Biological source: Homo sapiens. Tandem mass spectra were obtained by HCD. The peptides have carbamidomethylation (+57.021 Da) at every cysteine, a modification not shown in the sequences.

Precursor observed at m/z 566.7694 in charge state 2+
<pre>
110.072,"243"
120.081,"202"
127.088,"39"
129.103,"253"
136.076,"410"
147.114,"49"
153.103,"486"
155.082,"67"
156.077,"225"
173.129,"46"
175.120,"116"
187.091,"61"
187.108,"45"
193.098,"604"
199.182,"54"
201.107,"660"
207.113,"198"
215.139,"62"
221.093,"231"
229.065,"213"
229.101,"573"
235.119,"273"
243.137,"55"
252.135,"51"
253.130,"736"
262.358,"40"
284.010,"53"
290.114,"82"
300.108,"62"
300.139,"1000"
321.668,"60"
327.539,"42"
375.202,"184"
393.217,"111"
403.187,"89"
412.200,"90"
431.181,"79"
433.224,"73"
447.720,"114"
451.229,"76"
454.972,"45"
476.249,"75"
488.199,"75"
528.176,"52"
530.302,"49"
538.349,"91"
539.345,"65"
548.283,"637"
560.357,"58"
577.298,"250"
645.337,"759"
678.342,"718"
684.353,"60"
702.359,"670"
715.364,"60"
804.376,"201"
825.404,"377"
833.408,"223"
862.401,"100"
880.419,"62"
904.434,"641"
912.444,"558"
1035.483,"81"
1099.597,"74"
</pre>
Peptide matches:
1. PMAMGPPPTPH, probability 99%
PTMs: none | Explained intensity: 54% | Neutral mass: 1131.524 Da
Peak assignments: 156.08 (y1+ +H), 253.13 (y2+ +P), 451.23 (y4+ +PT), 548.28 (y5+ +P), 645.34 (y6+ +P), 702.36 (y7+ +G), 833.41 (y8+ +M), 904.43 (y9+ +A), 1035.48 (y10+ +M), 229.10 (b2+ +PM), 300.14 (b3+ +A), 431.18 (b4+ +M), 488.20 (b5+ +G), 880.42 (b9+), 235.12 (y2-H2O+), 433.22 (y4-H2O+), 684.35 (y7-H2O+), 862.40 (b9-H2O+), 201.11 (a2+), 403.19 (a4+), 127.09 (int(GP-CO)), 155.08 (int(GP)), 252.14 (int(GPP)), 393.22 (int(PPPT)), 110.07 (immonium H)